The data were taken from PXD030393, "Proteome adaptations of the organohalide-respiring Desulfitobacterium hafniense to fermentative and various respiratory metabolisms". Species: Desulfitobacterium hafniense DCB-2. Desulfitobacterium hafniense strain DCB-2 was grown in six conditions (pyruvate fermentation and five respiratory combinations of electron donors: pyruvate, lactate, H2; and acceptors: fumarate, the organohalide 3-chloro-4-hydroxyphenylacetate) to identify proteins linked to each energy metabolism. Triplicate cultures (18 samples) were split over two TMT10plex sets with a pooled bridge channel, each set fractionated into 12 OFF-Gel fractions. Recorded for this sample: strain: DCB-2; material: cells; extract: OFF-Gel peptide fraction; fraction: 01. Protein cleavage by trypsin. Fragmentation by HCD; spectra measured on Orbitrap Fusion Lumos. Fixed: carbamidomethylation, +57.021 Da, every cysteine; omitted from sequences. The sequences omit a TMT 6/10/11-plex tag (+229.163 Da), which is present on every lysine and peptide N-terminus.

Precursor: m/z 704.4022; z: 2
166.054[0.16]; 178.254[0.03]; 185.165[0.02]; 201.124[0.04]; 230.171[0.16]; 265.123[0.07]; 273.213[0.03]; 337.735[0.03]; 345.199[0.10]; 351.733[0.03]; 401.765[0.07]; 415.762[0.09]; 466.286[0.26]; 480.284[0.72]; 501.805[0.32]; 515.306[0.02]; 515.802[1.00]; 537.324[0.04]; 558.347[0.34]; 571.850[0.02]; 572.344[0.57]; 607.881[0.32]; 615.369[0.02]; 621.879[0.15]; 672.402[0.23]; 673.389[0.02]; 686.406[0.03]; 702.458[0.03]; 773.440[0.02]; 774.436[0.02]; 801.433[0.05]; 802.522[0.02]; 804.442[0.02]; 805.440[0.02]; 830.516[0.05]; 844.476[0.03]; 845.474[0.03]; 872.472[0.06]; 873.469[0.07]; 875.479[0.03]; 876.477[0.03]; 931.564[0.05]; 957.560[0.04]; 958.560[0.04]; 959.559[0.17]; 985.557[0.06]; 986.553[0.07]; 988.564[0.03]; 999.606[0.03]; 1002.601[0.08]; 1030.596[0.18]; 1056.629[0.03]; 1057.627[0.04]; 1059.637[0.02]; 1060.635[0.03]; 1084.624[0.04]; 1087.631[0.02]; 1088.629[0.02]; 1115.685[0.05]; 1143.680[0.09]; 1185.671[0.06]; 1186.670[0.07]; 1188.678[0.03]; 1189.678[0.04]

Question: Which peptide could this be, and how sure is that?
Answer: DKQEALVM[Oxidation]
How sure: 0.99

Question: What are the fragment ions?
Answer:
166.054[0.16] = y1; 178.254[0.03] = unassigned; 185.165[0.02] = unassigned; 201.124[0.04] = y2-CH4SO; 230.171[0.16] = whole tag; 265.123[0.07] = y2; 273.213[0.03] = unassigned; 337.735[0.03] = unassigned; 345.199[0.10] = b1; 351.733[0.03] = unassigned; 401.765[0.07] = unassigned; 415.762[0.09] = unassigned; 466.286[0.26] = unassigned; 480.284[0.72] = b4^2; 501.805[0.32] = unassigned; 515.306[0.02] = unassigned; 515.802[1.00] = b5^2; 537.324[0.04] = unassigned; 558.347[0.34] = unassigned; 571.850[0.02] = unassigned; 572.344[0.57] = b6^2; 607.881[0.32] = unassigned; 615.369[0.02] = KQE internal; 621.879[0.15] = b7^2; 672.402[0.23] = precursor-CH4SO^2; 673.389[0.02] = unassigned; 686.406[0.03] = KQEA internal; 702.458[0.03] = b2; 773.440[0.02] = unassigned; 774.436[0.02] = unassigned; 801.433[0.05] = unassigned; 802.522[0.02] = a3; 804.442[0.02] = unassigned; 805.440[0.02] = unassigned; 830.516[0.05] = b3; 844.476[0.03] = unassigned; 845.474[0.03] = unassigned; 872.472[0.06] = unassigned; 873.469[0.07] = unassigned; 875.479[0.03] = unassigned; 876.477[0.03] = unassigned; 931.564[0.05] = a4; 957.560[0.04] = unassigned; 958.560[0.04] = unassigned; 959.559[0.17] = b4; 985.557[0.06] = unassigned; 986.553[0.07] = unassigned; 988.564[0.03] = unassigned; 999.606[0.03] = y7-CH4SO; 1002.601[0.08] = a5; 1030.596[0.18] = b5; 1056.629[0.03] = unassigned; 1057.627[0.04] = unassigned; 1059.637[0.02] = unassigned; 1060.635[0.03] = unassigned; 1084.624[0.04] = unassigned; 1087.631[0.02] = unassigned; 1088.629[0.02] = unassigned; 1115.685[0.05] = a6; 1143.680[0.09] = b6; 1185.671[0.06] = unassigned; 1186.670[0.07] = unassigned; 1188.678[0.03] = unassigned; 1189.678[0.04] = unassigned

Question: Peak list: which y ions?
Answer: y1 and y2.